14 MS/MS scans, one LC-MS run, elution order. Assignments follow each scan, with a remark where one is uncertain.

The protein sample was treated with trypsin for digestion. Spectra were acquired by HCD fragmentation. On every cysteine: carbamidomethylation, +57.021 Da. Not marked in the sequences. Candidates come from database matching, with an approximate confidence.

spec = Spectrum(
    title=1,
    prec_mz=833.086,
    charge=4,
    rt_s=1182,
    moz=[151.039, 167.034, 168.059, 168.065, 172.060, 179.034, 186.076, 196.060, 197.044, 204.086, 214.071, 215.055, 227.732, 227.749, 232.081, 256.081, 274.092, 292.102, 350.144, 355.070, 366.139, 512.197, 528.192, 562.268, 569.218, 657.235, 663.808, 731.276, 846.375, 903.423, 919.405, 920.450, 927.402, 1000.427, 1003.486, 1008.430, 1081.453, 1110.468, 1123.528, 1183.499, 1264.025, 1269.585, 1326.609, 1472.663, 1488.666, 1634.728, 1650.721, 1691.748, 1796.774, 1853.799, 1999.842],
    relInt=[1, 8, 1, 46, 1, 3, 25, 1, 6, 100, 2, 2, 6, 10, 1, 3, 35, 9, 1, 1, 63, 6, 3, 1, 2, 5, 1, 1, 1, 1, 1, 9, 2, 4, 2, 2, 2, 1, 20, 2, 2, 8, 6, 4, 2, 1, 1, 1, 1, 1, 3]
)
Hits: not identified

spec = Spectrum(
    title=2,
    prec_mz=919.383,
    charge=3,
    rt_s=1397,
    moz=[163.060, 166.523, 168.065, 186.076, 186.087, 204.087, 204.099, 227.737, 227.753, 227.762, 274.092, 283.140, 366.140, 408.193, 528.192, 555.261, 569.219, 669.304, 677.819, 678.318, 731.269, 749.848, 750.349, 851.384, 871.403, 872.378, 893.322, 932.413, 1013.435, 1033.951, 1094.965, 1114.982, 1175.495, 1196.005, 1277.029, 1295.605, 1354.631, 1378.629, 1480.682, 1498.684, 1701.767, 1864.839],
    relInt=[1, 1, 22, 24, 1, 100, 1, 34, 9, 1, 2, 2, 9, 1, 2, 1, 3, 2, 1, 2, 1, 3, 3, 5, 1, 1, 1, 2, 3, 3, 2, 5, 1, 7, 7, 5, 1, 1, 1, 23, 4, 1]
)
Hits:
* GSPGQTVN[Glycan:HexNAc4Hex4]FTCK (confidence 0.90)
Chemical formula: C110H178N20O59S
Share of listed intensity explained: 70%
Bonds covered: 3 of 11
Peak annotations:
| m/z | ion |
|---|---|
| 408.193 | y3 |
| 555.261 | y4 |
| 669.304 | y5 |
| 750.349 | y6-H2O |
| 871.403 | b9-NH3 |
| 168.065 | HexNAc-2H2O |
| 186.076 | HexNAc-H2O |
| 204.087 | HexNAc |
| 366.140 | HexHexNAc |
| 528.192 | Hex2HexNAc |
| 749.848 | Y1^2 |
| 851.384 | Y2^2 |
| 932.413 | Y3^2 |
| 1013.435 | Y4^2 |
| 1295.605 | Y0 |
| 1498.684 | Y1 |
| 1701.767 | Y2 |
| 186.087 | internal-GQ |
| 283.140 | internal-PGQ |

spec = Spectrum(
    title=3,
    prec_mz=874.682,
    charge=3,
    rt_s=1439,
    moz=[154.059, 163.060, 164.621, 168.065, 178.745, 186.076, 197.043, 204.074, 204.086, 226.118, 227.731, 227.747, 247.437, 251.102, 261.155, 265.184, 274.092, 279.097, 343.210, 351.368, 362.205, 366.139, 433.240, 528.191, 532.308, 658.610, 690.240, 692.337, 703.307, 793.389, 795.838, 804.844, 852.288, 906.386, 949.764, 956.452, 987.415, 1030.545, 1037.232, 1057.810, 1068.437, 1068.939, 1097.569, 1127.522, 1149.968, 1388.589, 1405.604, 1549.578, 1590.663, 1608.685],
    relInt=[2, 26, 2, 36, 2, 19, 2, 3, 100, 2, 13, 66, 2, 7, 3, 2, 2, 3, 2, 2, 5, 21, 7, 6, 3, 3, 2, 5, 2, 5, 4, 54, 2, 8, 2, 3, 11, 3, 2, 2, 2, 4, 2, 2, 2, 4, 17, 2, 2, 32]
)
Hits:
* DYGN[Glycan:HexNAc2Hex5]YTCVATNK (confidence 0.90)
Chemical formula: C105H164N18O57S
Share of listed intensity explained: 70%
Bonds covered: 8 of 11
Peak annotations:
| m/z | ion |
|---|---|
| 261.155 | y2 |
| 362.205 | y3 |
| 433.240 | y4 |
| 532.308 | y5 |
| 692.337 | y6 |
| 793.389 | y7 |
| 956.452 | y8 |
| 1127.522 | y10 |
| 279.097 | b2 |
| 251.102 | a2 |
| 168.065 | HexNAc-2H2O |
| 186.076 | HexNAc-H2O |
| 204.086 | HexNAc |
| 366.139 | HexHexNAc |
| 528.191 | Hex2HexNAc |
| 658.610 | Y3^3 |
| 703.307 | Y0^2 |
| 804.844 | Y1^2 |
| 906.386 | Y2^2 |
| 987.415 | Y3^2 |
| 1068.437 | Y4^2 |
| 1405.604 | Y0 |
| 1608.685 | Y1 |
| 1068.939 | Y4^2 M+1 |

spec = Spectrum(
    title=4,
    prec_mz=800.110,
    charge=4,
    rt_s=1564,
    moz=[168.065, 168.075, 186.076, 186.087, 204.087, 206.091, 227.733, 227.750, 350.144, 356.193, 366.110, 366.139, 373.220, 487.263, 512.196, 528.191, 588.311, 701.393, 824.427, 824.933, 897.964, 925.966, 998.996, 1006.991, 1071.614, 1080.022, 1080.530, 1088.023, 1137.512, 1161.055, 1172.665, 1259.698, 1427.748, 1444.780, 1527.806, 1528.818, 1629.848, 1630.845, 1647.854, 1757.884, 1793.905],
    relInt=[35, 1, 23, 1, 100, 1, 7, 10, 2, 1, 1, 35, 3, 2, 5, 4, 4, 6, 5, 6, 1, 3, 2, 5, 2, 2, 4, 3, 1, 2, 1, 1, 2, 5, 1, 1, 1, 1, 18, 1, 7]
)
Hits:
* ANSTGTLVITNPTR, glycosylated (about 1753 Da of glycan, composition uncertain) (confidence 0.90)
Peak annotations:
| m/z | ion |
|---|---|
| 373.220 | y3 |
| 487.263 | y4 |
| 588.311 | y5 |
| 701.393 | y6 |
| 1071.614 | y10 |
| 1172.665 | y11 |
| 1259.698 | y12 |
| 186.087 | b2 |
| 356.193 | y3-NH3 |
| 168.075 | b2-H2O |
| 168.065 | HexNAc-2H2O |
| 186.076 | HexNAc-H2O |
| 204.087 | HexNAc |
| 366.139 | HexHexNAc |
| 512.196 | HexHexNAcFuc |
| 528.191 | Hex2HexNAc |
| 824.427 | Y1^2 |
| 925.966 | Y2^2 |
| 998.996 | Y2+Fuc^2 |
| 1006.991 | Y3^2 |
| 1088.023 | Y4^2 |
| 1444.780 | Y0 |
| 1647.854 | Y1 |
| 1793.905 | Y1+Fuc |
| 824.933 | Y1^2 M+1 |

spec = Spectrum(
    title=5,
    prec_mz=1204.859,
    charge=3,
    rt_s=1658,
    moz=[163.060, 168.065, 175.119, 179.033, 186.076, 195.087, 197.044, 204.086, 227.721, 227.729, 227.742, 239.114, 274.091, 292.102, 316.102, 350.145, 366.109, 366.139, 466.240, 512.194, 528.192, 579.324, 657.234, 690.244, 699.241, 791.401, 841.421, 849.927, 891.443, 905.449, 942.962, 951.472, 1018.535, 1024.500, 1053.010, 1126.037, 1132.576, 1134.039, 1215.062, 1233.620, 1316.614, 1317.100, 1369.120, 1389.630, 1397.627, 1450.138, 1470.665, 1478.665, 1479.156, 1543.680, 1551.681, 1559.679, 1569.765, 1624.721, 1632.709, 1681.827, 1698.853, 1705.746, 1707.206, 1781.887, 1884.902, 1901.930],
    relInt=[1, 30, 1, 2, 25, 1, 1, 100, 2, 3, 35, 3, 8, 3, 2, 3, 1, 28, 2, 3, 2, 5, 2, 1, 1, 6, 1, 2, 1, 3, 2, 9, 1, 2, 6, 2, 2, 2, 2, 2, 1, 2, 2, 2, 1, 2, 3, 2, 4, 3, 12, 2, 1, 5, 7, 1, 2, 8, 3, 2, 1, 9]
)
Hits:
* THNLTNLNPDLQYR with an N-glycan of about 1914 Da, composition not settled (confidence 0.90)
Peak annotations:
| m/z | ion |
|---|---|
| 175.119 | y1 |
| 579.324 | y4 |
| 791.401 | y6 |
| 905.449 | y7 |
| 1018.535 | y8 |
| 1132.576 | y9 |
| 239.114 | b2 |
| 466.240 | b4 |
| 1233.620 | b11 |
| 168.065 | HexNAc-2H2O |
| 186.076 | HexNAc-H2O |
| 204.086 | HexNAc |
| 274.091 | NeuAc-H2O |
| 292.102 | NeuAc |
| 366.139 | HexHexNAc |
| 528.192 | Hex2HexNAc |
| 657.234 | HexHexNAcNeuAc |
| 849.927 | Y0^2 |
| 951.472 | Y1^2 |
| 1053.010 | Y2^2 |
| 1134.039 | Y3^2 |
| 1215.062 | Y4^2 |
| 1698.853 | Y0 |
| 1901.930 | Y1 |

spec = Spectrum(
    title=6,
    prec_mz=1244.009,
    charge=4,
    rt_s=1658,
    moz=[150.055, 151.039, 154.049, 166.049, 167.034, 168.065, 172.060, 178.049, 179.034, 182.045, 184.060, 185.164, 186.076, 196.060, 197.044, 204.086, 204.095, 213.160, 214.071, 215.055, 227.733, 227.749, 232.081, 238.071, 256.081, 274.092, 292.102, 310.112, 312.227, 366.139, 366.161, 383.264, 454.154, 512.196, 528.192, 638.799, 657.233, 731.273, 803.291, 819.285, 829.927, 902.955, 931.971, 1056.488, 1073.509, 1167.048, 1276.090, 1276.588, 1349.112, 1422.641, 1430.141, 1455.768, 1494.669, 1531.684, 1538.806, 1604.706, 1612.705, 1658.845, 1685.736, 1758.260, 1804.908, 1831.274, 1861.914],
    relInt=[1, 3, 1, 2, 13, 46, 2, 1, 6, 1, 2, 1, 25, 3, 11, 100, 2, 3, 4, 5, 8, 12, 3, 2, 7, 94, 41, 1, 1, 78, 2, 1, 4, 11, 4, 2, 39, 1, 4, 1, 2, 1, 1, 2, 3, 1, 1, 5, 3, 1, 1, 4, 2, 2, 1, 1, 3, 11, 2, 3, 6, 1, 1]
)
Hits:
* VLVAPPSEEANTTK plus an N-glycan near 3517 Da; its composition is open (confidence 0.90)
Peak annotations:
| m/z | ion |
|---|---|
| 1073.509 | y10 |
| 213.160 | b2 |
| 312.227 | b3 |
| 383.264 | b4 |
| 1056.488 | y10-NH3 |
| 185.164 | a2 |
| 168.065 | HexNAc-2H2O |
| 186.076 | HexNAc-H2O |
| 204.086 | HexNAc |
| 274.092 | NeuAc-H2O |
| 292.102 | NeuAc |
| 366.139 | HexHexNAc |
| 528.192 | Hex2HexNAc |
| 657.233 | HexHexNAcNeuAc |
| 829.927 | Y1^2 |
| 1455.768 | Y0 |
| 1658.845 | Y1 |
| 1861.914 | Y2 |

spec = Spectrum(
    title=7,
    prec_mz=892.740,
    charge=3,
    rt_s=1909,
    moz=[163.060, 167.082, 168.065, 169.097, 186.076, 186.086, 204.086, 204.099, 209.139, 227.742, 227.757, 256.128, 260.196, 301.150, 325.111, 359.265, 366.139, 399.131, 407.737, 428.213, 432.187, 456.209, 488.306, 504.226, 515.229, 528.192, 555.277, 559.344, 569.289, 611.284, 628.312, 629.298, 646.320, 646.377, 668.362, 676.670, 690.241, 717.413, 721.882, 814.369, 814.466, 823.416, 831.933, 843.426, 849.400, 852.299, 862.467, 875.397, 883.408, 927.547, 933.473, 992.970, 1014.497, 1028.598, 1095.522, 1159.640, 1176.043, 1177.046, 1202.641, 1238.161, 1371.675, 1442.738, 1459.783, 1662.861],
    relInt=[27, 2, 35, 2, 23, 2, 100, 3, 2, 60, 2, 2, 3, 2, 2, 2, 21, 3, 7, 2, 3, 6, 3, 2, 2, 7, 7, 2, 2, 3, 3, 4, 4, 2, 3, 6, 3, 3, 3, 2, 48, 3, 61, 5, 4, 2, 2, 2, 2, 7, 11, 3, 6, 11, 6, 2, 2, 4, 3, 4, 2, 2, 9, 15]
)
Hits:
* VSN[Glycan:HexNAc2Hex5]MTLPASAEVLK (confidence 0.90)
Chemical formula: C109H186N18O56S
Share of listed intensity explained: 72%
Bonds covered: 10 of 13
Peak annotations:
| m/z | ion |
|---|---|
| 260.196 | y2 |
| 359.265 | y3 |
| 488.306 | y4 |
| 559.344 | y5 |
| 646.377 | y6 |
| 717.413 | y7 |
| 814.466 | y8 |
| 407.737 | y8^2 |
| 927.547 | y9 |
| 1028.598 | y10 |
| 1159.640 | y11 |
| 301.150 | b3 |
| 432.187 | b4 |
| 646.320 | b6 |
| 169.097 | b2-H2O |
| 515.229 | b5-H2O |
| 628.312 | b6-H2O |
| 629.298 | b6-NH3 |
| 168.065 | HexNAc-2H2O |
| 186.076 | HexNAc-H2O |
| 204.086 | HexNAc |
| 366.139 | HexHexNAc |
| 528.192 | Hex2HexNAc |
| 676.670 | Y3^3 |
| 831.933 | Y1^2 |
| 933.473 | Y2^2 |
| 1014.497 | Y3^2 |
| 1095.522 | Y4^2 |
| 1459.783 | Y0 |
| 1662.861 | Y1 |
| 256.128 | internal-PAS |
| 456.209 | internal-PASAE |
| 555.277 | internal-PASAEV |

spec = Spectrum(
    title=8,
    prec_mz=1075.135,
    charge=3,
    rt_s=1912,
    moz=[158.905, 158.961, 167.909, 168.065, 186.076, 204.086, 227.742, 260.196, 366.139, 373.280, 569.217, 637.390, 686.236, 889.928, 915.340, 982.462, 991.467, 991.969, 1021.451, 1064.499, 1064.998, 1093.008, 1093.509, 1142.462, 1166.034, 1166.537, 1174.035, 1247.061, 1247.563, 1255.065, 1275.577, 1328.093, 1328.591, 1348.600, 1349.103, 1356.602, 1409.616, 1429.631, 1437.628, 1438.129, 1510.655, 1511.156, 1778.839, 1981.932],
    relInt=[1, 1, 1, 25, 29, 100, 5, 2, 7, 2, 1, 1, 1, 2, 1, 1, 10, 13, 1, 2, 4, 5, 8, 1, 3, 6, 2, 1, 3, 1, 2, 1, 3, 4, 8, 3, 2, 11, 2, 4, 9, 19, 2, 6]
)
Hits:
* WSCDHTQN[Glycan:HexNAc4Hex3Fuc1]ITYLLK (confidence 0.90)
Chemical formula: C135H211N25O63S
Share of listed intensity explained: 73%
Bonds covered: 5 of 13
Peak annotations:
| m/z | ion |
|---|---|
| 260.196 | y2 |
| 373.280 | y3 |
| 637.390 | y5 |
| 686.236 | b5 |
| 915.340 | b7 |
| 1142.462 | b9 |
| 168.065 | HexNAc-2H2O |
| 186.076 | HexNAc-H2O |
| 204.086 | HexNAc |
| 366.139 | HexHexNAc |
| 889.928 | Y0^2 |
| 991.467 | Y1^2 |
| 1064.499 | Y1+Fuc^2 |
| 1093.008 | Y2^2 |
| 1166.034 | Y2+Fuc^2 |
| 1174.035 | Y3^2 |
| 1255.065 | Y4^2 |
| 1778.839 | Y0 |
| 1981.932 | Y1 |
| 991.969 | Y1^2 M+1 |
| 1064.998 | Y1+Fuc^2 M+1 |
| 1093.509 | Y2^2 M+1 |
| 1166.537 | Y2+Fuc^2 M+1 |

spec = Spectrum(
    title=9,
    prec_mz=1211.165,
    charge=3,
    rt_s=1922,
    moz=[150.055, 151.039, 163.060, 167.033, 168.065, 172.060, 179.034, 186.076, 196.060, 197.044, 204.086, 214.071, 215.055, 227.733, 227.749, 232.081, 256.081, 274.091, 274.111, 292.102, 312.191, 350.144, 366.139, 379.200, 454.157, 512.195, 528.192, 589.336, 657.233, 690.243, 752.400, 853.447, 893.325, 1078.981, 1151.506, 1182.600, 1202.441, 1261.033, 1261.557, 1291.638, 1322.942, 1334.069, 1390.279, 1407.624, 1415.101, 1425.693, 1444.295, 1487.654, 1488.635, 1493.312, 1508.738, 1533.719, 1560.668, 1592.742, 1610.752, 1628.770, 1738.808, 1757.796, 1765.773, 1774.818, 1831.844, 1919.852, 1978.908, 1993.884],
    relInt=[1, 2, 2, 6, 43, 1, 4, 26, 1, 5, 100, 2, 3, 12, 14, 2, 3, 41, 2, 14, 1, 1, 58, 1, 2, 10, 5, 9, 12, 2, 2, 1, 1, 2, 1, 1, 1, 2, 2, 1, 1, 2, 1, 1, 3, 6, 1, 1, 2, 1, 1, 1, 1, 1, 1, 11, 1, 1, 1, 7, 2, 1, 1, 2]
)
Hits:
* NESLETYPLTMK carrying about 2206 Da of N-glycan of unsettled composition (confidence 0.90)
Peak annotations:
| m/z | ion |
|---|---|
| 379.200 | y3 |
| 589.336 | y5 |
| 752.400 | y6 |
| 853.447 | y7 |
| 1182.600 | y10 |
| 168.065 | HexNAc-2H2O |
| 186.076 | HexNAc-H2O |
| 204.086 | HexNAc |
| 274.091 | NeuAc-H2O |
| 292.102 | NeuAc |
| 366.139 | HexHexNAc |
| 512.195 | HexHexNAcFuc |
| 528.192 | Hex2HexNAc |
| 657.233 | HexHexNAcNeuAc |
| 1425.693 | Y0 |
| 1628.770 | Y1 |
| 1774.818 | Y1+Fuc |
| 1831.844 | Y2 |
| 1993.884 | Y3 |
| 312.191 | internal-PLT |

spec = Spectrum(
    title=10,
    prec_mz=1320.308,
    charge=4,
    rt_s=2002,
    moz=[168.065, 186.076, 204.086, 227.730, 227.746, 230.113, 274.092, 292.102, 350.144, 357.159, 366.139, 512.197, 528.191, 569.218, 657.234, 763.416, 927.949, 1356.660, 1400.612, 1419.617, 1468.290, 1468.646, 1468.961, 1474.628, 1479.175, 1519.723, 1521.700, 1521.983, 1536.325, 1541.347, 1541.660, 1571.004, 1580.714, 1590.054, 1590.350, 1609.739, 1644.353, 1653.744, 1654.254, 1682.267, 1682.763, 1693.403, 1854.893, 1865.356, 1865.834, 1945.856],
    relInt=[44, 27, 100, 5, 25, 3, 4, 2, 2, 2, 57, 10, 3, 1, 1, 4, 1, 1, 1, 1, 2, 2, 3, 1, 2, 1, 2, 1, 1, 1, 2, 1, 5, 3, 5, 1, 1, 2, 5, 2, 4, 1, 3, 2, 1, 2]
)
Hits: unidentified

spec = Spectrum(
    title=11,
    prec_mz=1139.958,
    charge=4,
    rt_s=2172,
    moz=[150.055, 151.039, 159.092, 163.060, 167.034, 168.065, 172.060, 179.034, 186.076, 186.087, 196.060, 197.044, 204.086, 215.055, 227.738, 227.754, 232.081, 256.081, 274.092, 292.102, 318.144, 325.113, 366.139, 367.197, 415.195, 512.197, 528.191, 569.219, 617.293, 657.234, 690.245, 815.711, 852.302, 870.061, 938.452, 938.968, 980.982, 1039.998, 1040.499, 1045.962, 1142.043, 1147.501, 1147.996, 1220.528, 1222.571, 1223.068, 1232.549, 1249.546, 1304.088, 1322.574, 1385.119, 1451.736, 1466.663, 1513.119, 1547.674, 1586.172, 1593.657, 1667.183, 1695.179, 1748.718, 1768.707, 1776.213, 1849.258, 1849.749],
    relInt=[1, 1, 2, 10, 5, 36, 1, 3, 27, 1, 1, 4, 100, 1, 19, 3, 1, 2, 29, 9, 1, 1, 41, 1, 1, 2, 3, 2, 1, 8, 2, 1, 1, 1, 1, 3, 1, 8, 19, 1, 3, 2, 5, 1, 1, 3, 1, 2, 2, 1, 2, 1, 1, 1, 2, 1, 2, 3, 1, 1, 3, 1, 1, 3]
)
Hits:
* LDWLGN[Glycan:HexNAc6Hex5Fuc1NeuAc1]CSGLNDESYGYK (confidence 0.90)
Chemical formula: C186H286N30O99S
Share of listed intensity explained: 67%
Bonds covered: 4 of 17
Peak annotations:
| m/z | ion |
|---|---|
| 367.197 | y3 |
| 617.293 | y5 |
| 1232.549 | y11 |
| 415.195 | b3 |
| 168.065 | HexNAc-2H2O |
| 186.076 | HexNAc-H2O |
| 204.086 | HexNAc |
| 274.092 | NeuAc-H2O |
| 292.102 | NeuAc |
| 366.139 | HexHexNAc |
| 512.197 | HexHexNAcFuc |
| 528.191 | Hex2HexNAc |
| 657.234 | HexHexNAcNeuAc |
| 1045.962 | Y0^2 |
| 1147.501 | Y1^2 |
| 1220.528 | Y1+Fuc^2 |
| 159.092 | immonium W |
| 1147.996 | Y1^2 M+1 |

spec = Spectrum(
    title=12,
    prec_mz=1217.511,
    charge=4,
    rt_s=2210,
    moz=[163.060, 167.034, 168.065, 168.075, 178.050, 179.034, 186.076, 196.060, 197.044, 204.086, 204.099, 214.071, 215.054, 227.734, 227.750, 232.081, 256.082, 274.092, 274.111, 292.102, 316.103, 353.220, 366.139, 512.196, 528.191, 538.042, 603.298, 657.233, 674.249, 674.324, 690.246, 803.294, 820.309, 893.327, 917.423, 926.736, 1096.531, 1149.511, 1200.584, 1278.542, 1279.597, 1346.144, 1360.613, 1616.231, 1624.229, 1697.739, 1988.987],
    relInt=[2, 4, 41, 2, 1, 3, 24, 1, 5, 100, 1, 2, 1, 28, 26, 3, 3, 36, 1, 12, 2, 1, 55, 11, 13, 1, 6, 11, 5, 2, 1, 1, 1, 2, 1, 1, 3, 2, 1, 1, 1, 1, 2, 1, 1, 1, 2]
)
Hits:
* AVISLLN[Glycan:HexNAc5Hex7Fuc1NeuAc2]ETMNEAPEETK (confidence 0.90)
Chemical formula: C194H320N28O112S
Share of listed intensity explained: 75%
Bonds covered: 5 of 17
Peak annotations:
| m/z | ion |
|---|---|
| 603.298 | y5 |
| 674.324 | y6 |
| 917.423 | y8 |
| 1149.511 | y10 |
| 1278.542 | y11 |
| 353.220 | b4-H2O |
| 168.065 | HexNAc-2H2O |
| 186.076 | HexNAc-H2O |
| 204.086 | HexNAc |
| 274.092 | NeuAc-H2O |
| 292.102 | NeuAc |
| 366.139 | HexHexNAc |
| 512.196 | HexHexNAcFuc |
| 528.191 | Hex2HexNAc |
| 657.233 | HexHexNAcNeuAc |
| 1096.531 | Y1^2 |
| 1988.987 | Y0 |

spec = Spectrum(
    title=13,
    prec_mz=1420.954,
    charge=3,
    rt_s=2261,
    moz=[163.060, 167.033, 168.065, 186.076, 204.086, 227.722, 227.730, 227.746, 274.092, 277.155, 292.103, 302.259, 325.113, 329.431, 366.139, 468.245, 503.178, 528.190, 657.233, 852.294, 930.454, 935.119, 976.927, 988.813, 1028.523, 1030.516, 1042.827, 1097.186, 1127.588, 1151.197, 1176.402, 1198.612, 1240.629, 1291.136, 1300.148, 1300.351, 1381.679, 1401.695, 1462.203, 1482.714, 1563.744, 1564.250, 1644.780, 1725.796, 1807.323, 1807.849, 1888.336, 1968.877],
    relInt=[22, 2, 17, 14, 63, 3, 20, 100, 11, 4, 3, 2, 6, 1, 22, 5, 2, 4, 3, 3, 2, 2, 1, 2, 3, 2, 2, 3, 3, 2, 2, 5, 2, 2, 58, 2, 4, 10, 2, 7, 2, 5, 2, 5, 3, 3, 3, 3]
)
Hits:
* YIITWDHVVALSNESTVTGYK, glycosylated (about 1865 Da of glycan, composition uncertain) (confidence 0.90)
Peak annotations:
| m/z | ion |
|---|---|
| 468.245 | y4 |
| 277.155 | b2 |
| 1028.523 | b8 |
| 1127.588 | b9 |
| 1198.612 | b10 |
| 168.065 | HexNAc-2H2O |
| 186.076 | HexNAc-H2O |
| 204.086 | HexNAc |
| 366.139 | HexHexNAc |
| 528.190 | Hex2HexNAc |
| 988.813 | Y3^3 |
| 1042.827 | Y4^3 |
| 1300.148 | Y1^2 |
| 1401.695 | Y2^2 |
| 1482.714 | Y3^2 |
| 1563.744 | Y4^2 |
| 1644.780 | Y5^2 |
| 1564.250 | Y4^2 M+1 |

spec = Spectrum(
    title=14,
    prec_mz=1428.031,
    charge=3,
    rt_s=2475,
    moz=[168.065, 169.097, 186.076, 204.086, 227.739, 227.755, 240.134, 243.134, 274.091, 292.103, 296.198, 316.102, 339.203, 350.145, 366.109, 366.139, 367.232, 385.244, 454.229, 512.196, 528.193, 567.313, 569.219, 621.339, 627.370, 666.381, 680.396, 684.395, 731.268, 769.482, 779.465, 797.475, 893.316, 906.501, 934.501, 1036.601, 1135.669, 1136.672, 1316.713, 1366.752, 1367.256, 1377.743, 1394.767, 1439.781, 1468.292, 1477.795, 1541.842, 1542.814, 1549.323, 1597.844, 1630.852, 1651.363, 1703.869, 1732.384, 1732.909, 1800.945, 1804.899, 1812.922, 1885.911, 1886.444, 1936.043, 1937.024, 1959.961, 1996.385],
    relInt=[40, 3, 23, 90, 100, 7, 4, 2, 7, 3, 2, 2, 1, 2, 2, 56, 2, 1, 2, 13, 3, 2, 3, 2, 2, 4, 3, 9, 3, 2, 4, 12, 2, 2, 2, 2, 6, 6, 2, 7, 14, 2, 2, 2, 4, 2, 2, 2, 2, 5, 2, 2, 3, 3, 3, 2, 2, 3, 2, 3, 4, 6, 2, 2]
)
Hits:
* ALVTLEGIPAAVPGQPAELQLNVTK carrying about 1753 Da of N-glycan of unsettled composition (confidence 0.90)
Peak annotations:
| m/z | ion |
|---|---|
| 1394.767 | y13 |
| 385.244 | b4 |
| 627.370 | b6 |
| 684.395 | b7 |
| 797.475 | b8 |
| 1036.601 | b11 |
| 1135.669 | b12 |
| 1377.743 | y13-NH3 |
| 367.232 | b4-H2O |
| 666.381 | b7-H2O |
| 779.465 | b8-H2O |
| 769.482 | a8 |
| 168.065 | HexNAc-2H2O |
| 186.076 | HexNAc-H2O |
| 204.086 | HexNAc |
| 366.139 | HexHexNAc |
| 512.196 | HexHexNAcFuc |
| 528.193 | Hex2HexNAc |
| 1366.752 | Y1^2 |
| 1439.781 | Y1+Fuc^2 |
| 1468.292 | Y2^2 |
| 1549.323 | Y3^2 |
| 169.097 | internal-PA |
| 240.134 | internal-PAA |
| 243.134 | internal-LE |
| 339.203 | internal-GIPA |
| 1136.672 | b12 M+1 |
| 1367.256 | Y1^2 M+1 |